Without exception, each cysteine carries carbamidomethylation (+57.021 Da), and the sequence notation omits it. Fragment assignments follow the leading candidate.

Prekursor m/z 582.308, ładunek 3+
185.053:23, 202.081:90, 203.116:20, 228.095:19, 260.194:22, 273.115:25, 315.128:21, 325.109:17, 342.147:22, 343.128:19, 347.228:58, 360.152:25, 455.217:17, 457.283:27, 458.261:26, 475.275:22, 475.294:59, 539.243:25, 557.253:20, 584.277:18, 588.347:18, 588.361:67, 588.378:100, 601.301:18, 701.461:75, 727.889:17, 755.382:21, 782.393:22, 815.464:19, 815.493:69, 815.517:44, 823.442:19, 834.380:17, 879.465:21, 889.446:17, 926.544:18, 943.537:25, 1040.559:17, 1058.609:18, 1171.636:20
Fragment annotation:
- 260.194: y2+
- 347.228: y3+
- 475.294: y4+
- 588.378: y5+
- 701.461: y6+
- 815.493: y7+
- 1171.636: y10+
- 202.081: b2+
- 273.115: b3+
- 360.152: b4+
- 457.283: y4-H2O+
- 458.261: y4-NH3+
- 926.544: y8-NH3+
- 1040.559: y9-NH3+
- 727.889: y13-H2O++
- 185.053: b2-NH3+
- 342.147: b4-H2O+
- 343.128: b4-NH3+
- 455.217: b5-H2O+
- 557.253: b6-NH3+
Suggested sequence: SNASLTNNQNLIQSLK
Posterior probability: 99%
Also possible: none
Modifications: none
Calculated monoisotopic mass: 1743.9115 Da
Matched intensity: 62%
Bond coverage: 10 of 15

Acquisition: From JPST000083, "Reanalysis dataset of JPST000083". Sample: Homo sapiens. Conditions of this sample: strain: 414C2 induced pluripotent stem cell line; material: cells. Proteolytic enzyme: trypsin. The measurements were made on TripleTOF 5600.